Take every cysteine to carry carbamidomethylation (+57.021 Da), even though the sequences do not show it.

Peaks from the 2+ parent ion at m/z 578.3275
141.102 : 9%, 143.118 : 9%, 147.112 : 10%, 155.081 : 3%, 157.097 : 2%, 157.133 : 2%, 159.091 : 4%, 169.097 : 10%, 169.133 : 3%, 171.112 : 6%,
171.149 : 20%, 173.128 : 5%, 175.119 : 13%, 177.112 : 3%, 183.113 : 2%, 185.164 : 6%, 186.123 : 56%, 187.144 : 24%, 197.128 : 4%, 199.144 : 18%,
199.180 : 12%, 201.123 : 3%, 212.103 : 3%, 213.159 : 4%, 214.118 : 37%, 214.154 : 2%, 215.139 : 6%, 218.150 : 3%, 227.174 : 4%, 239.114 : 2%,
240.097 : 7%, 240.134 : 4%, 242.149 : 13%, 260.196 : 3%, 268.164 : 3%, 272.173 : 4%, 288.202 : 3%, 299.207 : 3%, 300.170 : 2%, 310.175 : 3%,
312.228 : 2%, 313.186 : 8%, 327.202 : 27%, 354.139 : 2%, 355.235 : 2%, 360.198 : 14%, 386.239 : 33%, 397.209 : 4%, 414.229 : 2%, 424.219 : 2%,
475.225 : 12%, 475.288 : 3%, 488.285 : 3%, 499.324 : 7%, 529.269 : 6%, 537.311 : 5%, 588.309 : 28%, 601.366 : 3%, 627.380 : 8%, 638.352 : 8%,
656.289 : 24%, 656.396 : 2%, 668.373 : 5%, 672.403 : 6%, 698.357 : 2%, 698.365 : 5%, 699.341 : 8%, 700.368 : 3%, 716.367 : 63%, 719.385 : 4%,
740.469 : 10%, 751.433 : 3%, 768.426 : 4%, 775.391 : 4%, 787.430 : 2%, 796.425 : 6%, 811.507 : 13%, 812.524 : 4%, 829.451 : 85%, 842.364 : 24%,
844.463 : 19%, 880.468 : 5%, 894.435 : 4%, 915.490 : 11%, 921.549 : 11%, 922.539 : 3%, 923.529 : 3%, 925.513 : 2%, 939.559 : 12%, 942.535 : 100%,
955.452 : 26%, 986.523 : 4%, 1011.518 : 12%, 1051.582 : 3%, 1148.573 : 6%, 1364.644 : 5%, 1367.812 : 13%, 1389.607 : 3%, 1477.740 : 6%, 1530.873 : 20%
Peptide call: NVLLQIDNAR 85%; or NVILQIDNAR 15%
Mass alone cannot separate the I and L versions.
Modified residues: none
Formula: C49H86N16O16
Theoretical neutral mass: 1154.6408 Da
Error: -0.3 ppm
Share of listed intensity explained: 47%
Backbone bonds with an ion: 7 of 9
Stretches of unproven order: N1-V2, N8-A9
Peak assignments, assuming the first: 175.119 y1; 185.164 internal VL-CO; 186.123 a2; 199.180 internal LL-CO; 213.159 internal VL; 214.118 b2; 214.154 internal LQ-CO; 227.174 internal LL; 242.149 internal LQ; 299.207 a3; 310.175 b3-NH3; 327.202 b3; 355.235 internal LLQ; 360.198 y3; 475.225 y4; 588.309 y5; 698.357 y6-H2O; 699.341 y6-NH3; 716.367 y6; 829.451 y7; 925.513 y8-NH3; 942.535 y8

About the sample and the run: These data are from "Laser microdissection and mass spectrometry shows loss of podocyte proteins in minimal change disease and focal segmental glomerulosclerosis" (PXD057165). Sample: Homo sapiens. Experimental condition: material: kidney glomeruli (laser-microdissected, FFPE biopsy); clinical group: membranous nephropathy. Proteins were proteolysed with trypsin. The measurements were made on Q Exactive.